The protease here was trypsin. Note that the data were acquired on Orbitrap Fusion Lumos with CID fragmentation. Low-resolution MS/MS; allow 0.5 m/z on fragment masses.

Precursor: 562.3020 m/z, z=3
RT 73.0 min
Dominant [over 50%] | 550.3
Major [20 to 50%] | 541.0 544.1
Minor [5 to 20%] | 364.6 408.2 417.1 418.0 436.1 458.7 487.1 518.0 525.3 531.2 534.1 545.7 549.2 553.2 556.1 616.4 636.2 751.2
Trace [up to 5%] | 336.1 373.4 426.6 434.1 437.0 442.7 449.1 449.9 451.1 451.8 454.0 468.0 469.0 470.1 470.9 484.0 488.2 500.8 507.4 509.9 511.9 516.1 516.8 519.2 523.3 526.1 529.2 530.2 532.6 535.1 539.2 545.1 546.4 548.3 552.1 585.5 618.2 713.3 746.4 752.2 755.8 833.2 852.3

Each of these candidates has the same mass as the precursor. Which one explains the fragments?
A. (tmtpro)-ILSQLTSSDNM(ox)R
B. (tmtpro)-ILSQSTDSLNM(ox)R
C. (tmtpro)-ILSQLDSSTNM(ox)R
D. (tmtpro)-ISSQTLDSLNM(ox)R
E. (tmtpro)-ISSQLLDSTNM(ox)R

B, peptide (tmtpro)-ILSQSTDSLNM(ox)R. Matched b and y fragment ions: 7 for A, 13 for B, 7 for C, 5 for D and 5 for E.

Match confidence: near certain
Ion assignments: 458.7: b6-H2O(2+), 616.4: b9-H2O(2+), 436.1: y3, 556.1: prec-H2O(3+), 534.1: y9(2+), 636.2: y5, 751.2: y6, 531.2: b2, 549.2: y4, 746.4: b4, 852.3: y7, 752.2: y6 13C, 437.0: y3 13C